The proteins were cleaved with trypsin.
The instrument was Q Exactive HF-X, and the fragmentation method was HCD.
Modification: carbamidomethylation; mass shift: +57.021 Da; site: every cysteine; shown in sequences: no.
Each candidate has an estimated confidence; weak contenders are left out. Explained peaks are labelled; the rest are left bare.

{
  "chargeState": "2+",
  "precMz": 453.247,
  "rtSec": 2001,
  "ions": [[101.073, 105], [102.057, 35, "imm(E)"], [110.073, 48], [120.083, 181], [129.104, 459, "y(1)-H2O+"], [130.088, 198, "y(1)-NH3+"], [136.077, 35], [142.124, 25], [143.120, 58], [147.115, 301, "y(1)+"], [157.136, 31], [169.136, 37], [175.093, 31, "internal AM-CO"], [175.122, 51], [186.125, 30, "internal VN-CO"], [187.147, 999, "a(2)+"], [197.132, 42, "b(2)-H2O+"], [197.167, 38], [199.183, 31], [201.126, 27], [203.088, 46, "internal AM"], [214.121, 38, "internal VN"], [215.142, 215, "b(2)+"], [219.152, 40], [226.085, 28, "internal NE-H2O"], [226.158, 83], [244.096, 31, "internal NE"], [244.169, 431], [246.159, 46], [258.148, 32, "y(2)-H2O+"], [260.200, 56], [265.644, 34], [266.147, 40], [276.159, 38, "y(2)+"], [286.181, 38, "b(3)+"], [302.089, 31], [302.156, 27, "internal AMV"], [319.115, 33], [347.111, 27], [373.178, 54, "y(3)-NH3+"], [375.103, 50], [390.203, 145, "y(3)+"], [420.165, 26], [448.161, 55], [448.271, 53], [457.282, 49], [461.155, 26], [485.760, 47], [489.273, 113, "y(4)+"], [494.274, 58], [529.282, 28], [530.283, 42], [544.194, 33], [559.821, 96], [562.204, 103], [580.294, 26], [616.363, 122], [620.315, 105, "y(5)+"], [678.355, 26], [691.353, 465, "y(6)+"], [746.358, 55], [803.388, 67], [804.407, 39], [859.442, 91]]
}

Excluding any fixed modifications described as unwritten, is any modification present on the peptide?
No, none to report.

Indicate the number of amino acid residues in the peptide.
Its length is 8 residues.

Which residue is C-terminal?
Lysine, symbol K.

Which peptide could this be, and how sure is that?
TLAMVNEK
Probability correct: 99%
Other candidates: n/a

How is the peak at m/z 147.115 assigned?
The peak at m/z 147.115 comes from y(1)+, that is, the last residue (K), charge 1+.

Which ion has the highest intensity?
The identity of the m/z 187.147 peak is a(2)+: the first 2 residues (TL), charge 1+, minus CO.